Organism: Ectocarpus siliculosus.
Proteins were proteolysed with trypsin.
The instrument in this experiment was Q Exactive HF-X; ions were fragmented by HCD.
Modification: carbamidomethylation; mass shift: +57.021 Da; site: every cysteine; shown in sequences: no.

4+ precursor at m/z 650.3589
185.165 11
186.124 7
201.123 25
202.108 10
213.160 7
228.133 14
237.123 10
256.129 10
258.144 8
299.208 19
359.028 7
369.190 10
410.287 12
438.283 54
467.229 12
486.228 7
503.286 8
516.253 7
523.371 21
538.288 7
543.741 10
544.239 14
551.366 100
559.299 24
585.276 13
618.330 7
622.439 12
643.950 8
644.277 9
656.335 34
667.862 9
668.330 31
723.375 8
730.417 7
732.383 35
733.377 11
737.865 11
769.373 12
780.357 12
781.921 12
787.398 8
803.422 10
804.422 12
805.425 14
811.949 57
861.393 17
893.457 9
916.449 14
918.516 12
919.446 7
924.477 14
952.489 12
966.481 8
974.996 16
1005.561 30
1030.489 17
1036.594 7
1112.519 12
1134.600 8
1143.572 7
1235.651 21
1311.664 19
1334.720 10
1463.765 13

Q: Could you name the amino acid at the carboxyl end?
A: Lysine, i.e. K.

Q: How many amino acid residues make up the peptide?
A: Residues: 23.

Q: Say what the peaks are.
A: 538.288 is y4 | 1005.561 is y8 | 503.286 is y8²⁺ | 1134.600 is y9 +E | 1235.651 is y10 +T | 618.330 is y10²⁺ | 1334.720 is y11 +V | 667.862 is y11²⁺ | 1463.765 is y12 +E | 732.383 is y12²⁺ | 781.921 is y13²⁺ +V | 924.477 is y16²⁺ +GNN | 974.996 is y17²⁺ +T | 438.283 is b4 | 551.366 is b5 +I | 1036.594 is b10 | 258.144 is y2-H2O | 723.375 is y12-H2O²⁺ | 966.481 is y17-NH3²⁺ | 410.287 is a4 | 523.371 is a5 | 185.165 is int IV-CO | 213.160 is int IV | 730.417 is int PLKEYV

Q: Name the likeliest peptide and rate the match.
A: RAPIIVTGNNVEVTEPLKEYVEK
ID confidence: near certain, 99%
Further peaks fit a co-eluting peptide: SITATYPALNFTPHQMR [z=3] - 201.123 is b2 | 668.330 is y5 | 769.373 is y6 | 916.449 is y7 | 1030.489 is y8 | 1143.572 is y9 | 1311.664 is y11